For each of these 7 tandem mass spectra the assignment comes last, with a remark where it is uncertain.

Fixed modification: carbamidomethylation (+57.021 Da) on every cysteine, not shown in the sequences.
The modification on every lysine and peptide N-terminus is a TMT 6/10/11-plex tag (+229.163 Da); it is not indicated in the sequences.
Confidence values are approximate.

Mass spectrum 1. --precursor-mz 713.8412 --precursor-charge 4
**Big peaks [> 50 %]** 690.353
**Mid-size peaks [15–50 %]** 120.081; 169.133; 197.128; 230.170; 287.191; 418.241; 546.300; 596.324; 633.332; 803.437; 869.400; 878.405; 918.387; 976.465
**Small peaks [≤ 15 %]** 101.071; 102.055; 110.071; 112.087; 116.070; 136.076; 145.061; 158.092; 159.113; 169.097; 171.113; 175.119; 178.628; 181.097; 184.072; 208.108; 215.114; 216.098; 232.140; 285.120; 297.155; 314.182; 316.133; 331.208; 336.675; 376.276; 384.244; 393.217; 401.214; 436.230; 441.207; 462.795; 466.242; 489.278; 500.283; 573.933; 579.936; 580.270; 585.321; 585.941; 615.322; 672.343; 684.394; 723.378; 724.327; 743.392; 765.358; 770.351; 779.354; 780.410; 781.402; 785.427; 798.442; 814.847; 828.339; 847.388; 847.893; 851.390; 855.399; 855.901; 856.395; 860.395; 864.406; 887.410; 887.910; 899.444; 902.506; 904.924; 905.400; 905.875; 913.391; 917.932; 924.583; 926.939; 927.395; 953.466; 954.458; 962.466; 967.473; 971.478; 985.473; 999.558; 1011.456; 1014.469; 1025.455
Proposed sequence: GPPDFS[Phospho]SDEEREPTPVLGSGASVGR [low] or GPPDFSS[Phospho]DEEREPTPVLGSGASVGR [low]
Assigned peaks for the first candidate:
* 175.119 = y1
* 232.140 = y2
* 331.208 = y3
* 418.241 = y4
* 489.278 = y5
* 546.300 = y6
* 633.332 = y7
* 690.353 = y8
* 803.437 = y9
* 902.506 = y10
* 999.558 = y11
* 500.283 = y11(2+)
* 287.191 = b1
* 384.244 = b2
* 596.324 = b4
* 743.392 = b5
* 828.339 = b12(2+)
* 927.395 = b14(2+)
* 1025.455 = b16(2+)
* 158.092 = y1-17
* 215.114 = y2-17
* 314.182 = y3-17
* 401.214 = y4-17
* 615.322 = y7-18
* 672.343 = y8-18
* 336.675 = y8-18(2+)
* 785.427 = y9-18
* 393.217 = y9-18(2+)
* 899.444 = b7-98
* 1014.469 = b8-98
* 779.354 = b12-98(2+)
* 878.405 = b14-98(2+)
* 918.387 = b14-18(2+)
* 926.939 = b15-98(2+)
* 976.465 = b16-98(2+)
* 145.061 = internal GS
* 169.133 = internal PV-28
* 171.113 = internal LG
* 197.128 = internal PV
* 216.098 = internal SGA
* 102.055 = E immonium
* 112.087 = R-17 immonium
* 120.081 = F immonium
* 230.170 = tag ion

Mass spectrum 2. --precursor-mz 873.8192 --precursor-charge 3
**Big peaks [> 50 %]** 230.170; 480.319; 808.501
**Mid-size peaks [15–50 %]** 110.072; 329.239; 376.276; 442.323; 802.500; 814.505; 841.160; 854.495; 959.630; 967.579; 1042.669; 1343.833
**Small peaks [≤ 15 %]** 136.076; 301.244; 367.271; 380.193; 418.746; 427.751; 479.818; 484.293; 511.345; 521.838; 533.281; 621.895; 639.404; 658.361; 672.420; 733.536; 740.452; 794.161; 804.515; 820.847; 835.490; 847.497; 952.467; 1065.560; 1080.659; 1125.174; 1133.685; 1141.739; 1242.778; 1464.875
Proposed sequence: VIS[Phospho]QTNLITTVT[Phospho]PEKK [high] or VISQT[Phospho]NLITTVT[Phospho]PEKK [very low]
Assigned peaks for the first candidate:
* 376.276 = y1
* 733.536 = y2
* 367.271 = y2(2+)
* 959.630 = y4
* 480.319 = y4(2+)
* 329.239 = b1
* 442.323 = b2
* 952.467 = b6
* 1065.560 = b7
* 1042.669 = y5-98
* 521.838 = y5-98(2+)
* 1141.739 = y6-98
* 1242.778 = y7-98
* 621.895 = y7-98(2+)
* 1343.833 = y8-98
* 672.420 = y8-98(2+)
* 511.345 = b3-98
* 639.404 = b4-98
* 740.452 = b5-98
* 854.495 = b6-98
* 967.579 = b7-98
* 1080.659 = b8-98
* 301.244 = a1
* 841.160 = precursor-98(3+)
* 230.170 = tag ion

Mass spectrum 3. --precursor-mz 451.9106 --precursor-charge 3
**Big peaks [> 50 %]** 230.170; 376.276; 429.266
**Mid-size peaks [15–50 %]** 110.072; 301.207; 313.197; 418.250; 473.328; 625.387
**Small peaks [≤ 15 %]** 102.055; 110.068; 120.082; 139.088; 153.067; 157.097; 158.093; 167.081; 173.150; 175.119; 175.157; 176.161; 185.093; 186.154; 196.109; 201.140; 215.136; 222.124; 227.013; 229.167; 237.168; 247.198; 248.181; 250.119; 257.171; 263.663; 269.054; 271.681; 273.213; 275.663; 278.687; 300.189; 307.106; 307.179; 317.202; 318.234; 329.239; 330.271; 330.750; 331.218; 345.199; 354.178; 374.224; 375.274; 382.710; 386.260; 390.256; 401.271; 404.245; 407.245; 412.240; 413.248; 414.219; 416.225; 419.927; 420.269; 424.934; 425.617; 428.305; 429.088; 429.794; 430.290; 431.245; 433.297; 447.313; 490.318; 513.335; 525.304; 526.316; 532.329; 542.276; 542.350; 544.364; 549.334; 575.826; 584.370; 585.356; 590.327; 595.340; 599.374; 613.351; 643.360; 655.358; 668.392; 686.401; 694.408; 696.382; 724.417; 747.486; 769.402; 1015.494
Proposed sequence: AQPSTS[Phospho]PK [very high]
Assigned peaks:
* 376.276 = y1
* 473.328 = y2
* 237.168 = y2(2+)
* 301.207 = b1
* 429.266 = b2
* 526.316 = b3
* 613.351 = b4
* 542.350 = y3-98
* 271.681 = y3-98(2+)
* 412.240 = b2-17
* 595.340 = b4-18
* 696.382 = b5-18
* 273.213 = a1
* 401.271 = a2
* 585.356 = a4
* 230.170 = tag ion

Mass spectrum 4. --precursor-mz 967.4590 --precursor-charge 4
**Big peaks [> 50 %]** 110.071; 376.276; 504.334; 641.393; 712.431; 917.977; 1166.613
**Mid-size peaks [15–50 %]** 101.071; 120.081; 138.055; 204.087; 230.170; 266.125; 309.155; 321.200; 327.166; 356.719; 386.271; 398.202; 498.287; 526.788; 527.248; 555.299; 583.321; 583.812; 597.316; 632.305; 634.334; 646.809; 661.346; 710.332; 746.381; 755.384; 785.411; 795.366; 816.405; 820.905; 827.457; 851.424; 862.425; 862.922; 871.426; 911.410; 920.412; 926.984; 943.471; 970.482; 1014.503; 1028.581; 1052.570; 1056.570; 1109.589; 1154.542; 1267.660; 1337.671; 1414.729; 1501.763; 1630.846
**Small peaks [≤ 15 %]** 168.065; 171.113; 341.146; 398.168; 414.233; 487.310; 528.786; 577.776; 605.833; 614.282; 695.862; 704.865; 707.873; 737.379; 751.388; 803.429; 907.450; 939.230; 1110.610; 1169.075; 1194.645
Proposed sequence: RTNSDS[Phospho]ALHQSTMTPTQAESFTGGPQDAHQK [moderate] or RT[Phospho]NSDSALHQSTMTPTQAESFTGGPQDAHQK [very low] or RTNS[Phospho]DSALHQSTMTPTQAESFTGGPQDAHQK [very low]
Assigned peaks for the first candidate:
* 376.276 = y1
* 504.334 = y2
* 641.393 = y3
* 321.200 = y3(2+)
* 712.431 = y4
* 356.719 = y4(2+)
* 827.457 = y5
* 414.233 = y5(2+)
* 1052.570 = y7
* 526.788 = y7(2+)
* 1109.589 = y8
* 555.299 = y8(2+)
* 1166.613 = y9
* 583.812 = y9(2+)
* 1267.660 = y10
* 634.334 = y10(2+)
* 1414.729 = y11
* 707.873 = y11(2+)
* 1501.763 = y12
* 751.388 = y12(2+)
* 851.424 = y14(2+)
* 1014.503 = y17(2+)
* 386.271 = b1
* 803.429 = b5
* 1154.542 = b8
* 577.776 = b8(2+)
* 710.332 = b10(2+)
* 920.412 = b14(2+)
* 785.411 = b5-18
* 1056.570 = b8-98
* 528.786 = b8-98(2+)
* 597.316 = b9-98(2+)
* 661.346 = b10-98(2+)
* 704.865 = b11-98(2+)
* 755.384 = b12-98(2+)
* 795.366 = b12-18(2+)
* 820.905 = b13-98(2+)
* 871.426 = b14-98(2+)
* 911.410 = b14-18(2+)
* 970.482 = b16-98(2+)
* 266.125 = internal HQ
* 309.155 = internal PTQ-18
* 327.166 = internal PTQ
* 341.146 = internal PQD
* 398.168 = internal GPQD
* 398.202 = internal PTQA
* 527.248 = internal PTQAE
* 614.282 = internal PTQAES
* 101.071 = Q immonium
* 110.071 = H immonium
* 120.081 = F immonium
* 230.170 = tag ion

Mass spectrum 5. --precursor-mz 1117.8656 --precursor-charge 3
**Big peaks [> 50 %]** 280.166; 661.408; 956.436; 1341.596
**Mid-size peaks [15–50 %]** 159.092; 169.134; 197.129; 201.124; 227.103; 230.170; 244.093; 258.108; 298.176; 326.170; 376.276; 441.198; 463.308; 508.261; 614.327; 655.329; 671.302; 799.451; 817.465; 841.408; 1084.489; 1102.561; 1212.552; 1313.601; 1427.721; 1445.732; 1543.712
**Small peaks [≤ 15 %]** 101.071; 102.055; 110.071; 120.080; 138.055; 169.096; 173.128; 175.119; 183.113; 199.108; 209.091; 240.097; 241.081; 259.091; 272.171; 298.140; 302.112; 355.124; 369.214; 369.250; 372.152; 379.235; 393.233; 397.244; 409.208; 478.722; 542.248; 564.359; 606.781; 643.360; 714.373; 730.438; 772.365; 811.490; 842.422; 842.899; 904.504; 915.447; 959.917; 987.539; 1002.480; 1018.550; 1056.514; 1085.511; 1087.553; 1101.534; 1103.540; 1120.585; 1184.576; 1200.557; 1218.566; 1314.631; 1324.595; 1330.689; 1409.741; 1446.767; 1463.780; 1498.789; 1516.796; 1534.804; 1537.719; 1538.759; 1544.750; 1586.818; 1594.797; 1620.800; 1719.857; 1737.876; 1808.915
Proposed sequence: YDFWDQQEPVTVAPEVDTSSS[Phospho]PTSK [high]
Assigned peaks:
* 376.276 = y1
* 463.308 = y2
* 564.359 = y3
* 661.408 = y4
* 915.447 = y6
* 1002.480 = y7
* 1543.712 = y12
* 772.365 = y12(2+)
* 393.233 = b1
* 508.261 = b2
* 655.329 = b3
* 841.408 = b4
* 956.436 = b5
* 1084.489 = b6
* 1212.552 = b7
* 1341.596 = b8
* 1537.719 = b10
* 730.438 = y5-98
* 817.465 = y6-98
* 1085.511 = y8-18
* 1445.732 = y12-98
* 1313.601 = a8
* 169.096 = internal AP
* 169.134 = internal PV-28
* 173.128 = internal VT-28
* 183.113 = internal VT-18
* 197.129 = internal PV
* 199.108 = internal PT
* 201.124 = internal VT
* 209.091 = internal EP-18
* 227.103 = internal EP
* 240.097 = internal QE-18
* 244.093 = internal DQ
* 258.108 = internal QE
* 280.166 = internal PVT-18
* 298.140 = internal APE
* 298.176 = internal PVT
* 302.112 = internal WD
* 326.170 = internal EPV
* 369.214 = internal TVAP
* 372.152 = internal DQQ
* 397.244 = internal PVTV
* 441.198 = internal PEVD
* 542.248 = internal PEVDT
* 101.071 = Q immonium
* 102.055 = E immonium
* 120.080 = F immonium
* 159.092 = W immonium
* 230.170 = tag ion

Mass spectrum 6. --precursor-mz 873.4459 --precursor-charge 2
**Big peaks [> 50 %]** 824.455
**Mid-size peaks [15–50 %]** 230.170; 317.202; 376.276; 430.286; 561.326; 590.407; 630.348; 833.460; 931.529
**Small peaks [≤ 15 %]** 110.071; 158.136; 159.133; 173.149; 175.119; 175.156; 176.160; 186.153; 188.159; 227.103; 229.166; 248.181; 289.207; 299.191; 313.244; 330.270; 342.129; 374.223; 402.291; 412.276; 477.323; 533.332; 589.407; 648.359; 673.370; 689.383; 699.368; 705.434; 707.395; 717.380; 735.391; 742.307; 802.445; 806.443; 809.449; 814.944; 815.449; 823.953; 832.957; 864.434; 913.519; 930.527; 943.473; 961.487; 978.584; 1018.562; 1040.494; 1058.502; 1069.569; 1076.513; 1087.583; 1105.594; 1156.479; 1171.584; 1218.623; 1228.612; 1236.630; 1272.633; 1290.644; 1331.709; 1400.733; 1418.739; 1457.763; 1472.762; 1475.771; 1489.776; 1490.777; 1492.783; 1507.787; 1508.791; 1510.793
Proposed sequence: SLMSS[Phospho]PEDLTK [moderate] or SLMS[Phospho]SPEDLTK [very low]
Assigned peaks for the first candidate:
* 376.276 = y1
* 477.323 = y2
* 590.407 = y3
* 705.434 = y4
* 931.529 = y6
* 317.202 = b1
* 430.286 = b2
* 561.326 = b3
* 648.359 = b4
* 1156.479 = b8
* 913.519 = y6-18
* 1087.583 = y8-98
* 1218.623 = y9-98
* 1331.709 = y10-98
* 412.276 = b2-18
* 630.348 = b4-18
* 717.380 = b5-98
* 943.473 = b7-98
* 1058.502 = b8-98
* 1171.584 = b9-98
* 1272.633 = b10-98
* 289.207 = a1
* 402.291 = a2
* 533.332 = a3
* 824.455 = precursor-98(2+)
* 864.434 = precursor-18(2+)
* 227.103 = internal PE
* 342.129 = internal PED
* 230.170 = tag ion

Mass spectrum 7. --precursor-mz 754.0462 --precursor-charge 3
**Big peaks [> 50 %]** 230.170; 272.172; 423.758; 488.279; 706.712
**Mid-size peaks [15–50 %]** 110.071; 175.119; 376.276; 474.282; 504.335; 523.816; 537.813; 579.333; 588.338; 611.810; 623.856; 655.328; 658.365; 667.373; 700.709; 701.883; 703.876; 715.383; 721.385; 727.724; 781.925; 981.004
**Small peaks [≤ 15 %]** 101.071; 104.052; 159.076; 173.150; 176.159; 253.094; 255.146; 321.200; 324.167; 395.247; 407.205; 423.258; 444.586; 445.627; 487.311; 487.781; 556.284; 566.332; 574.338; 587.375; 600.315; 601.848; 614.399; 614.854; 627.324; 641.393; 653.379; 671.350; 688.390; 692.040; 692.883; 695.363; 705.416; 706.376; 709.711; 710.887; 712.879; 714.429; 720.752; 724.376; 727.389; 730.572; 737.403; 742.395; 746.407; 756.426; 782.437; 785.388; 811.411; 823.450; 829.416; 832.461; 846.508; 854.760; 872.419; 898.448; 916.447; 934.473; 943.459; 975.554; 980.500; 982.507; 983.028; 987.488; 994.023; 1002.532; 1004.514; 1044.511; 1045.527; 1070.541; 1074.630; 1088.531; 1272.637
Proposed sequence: KGSDEVTASSAATGTS[Phospho]PR [high] or KGSDEVTASSAAT[Phospho]GTSPR [very low]
Assigned peaks for the first candidate:
* 175.119 = y1
* 272.172 = y2
* 846.508 = b4
* 423.758 = b4(2+)
* 975.554 = b5
* 488.279 = b5(2+)
* 1074.630 = b6
* 537.813 = b6(2+)
* 588.338 = b7(2+)
* 623.856 = b8(2+)
* 667.373 = b9(2+)
* 710.887 = b10(2+)
* 746.407 = b11(2+)
* 781.925 = b12(2+)
* 255.146 = y2-17
* 600.315 = y6-98
* 671.350 = y7-98
* 829.416 = y9-98
* 916.447 = y10-98
* 987.488 = y11-98
* 1088.531 = y12-98
* 579.333 = b7-18(2+)
* 614.854 = b8-18(2+)
* 658.365 = b9-18(2+)
* 701.883 = b10-18(2+)
* 737.403 = b11-18(2+)
* 823.450 = b13-18(2+)
* 721.385 = precursor-98(3+)
* 159.076 = internal AS
* 230.170 = tag ion

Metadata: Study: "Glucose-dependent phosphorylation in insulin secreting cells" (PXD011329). Taxonomy: Rattus norvegicus. Protease: trypsin. Data were collected on LTQ Orbitrap Elite.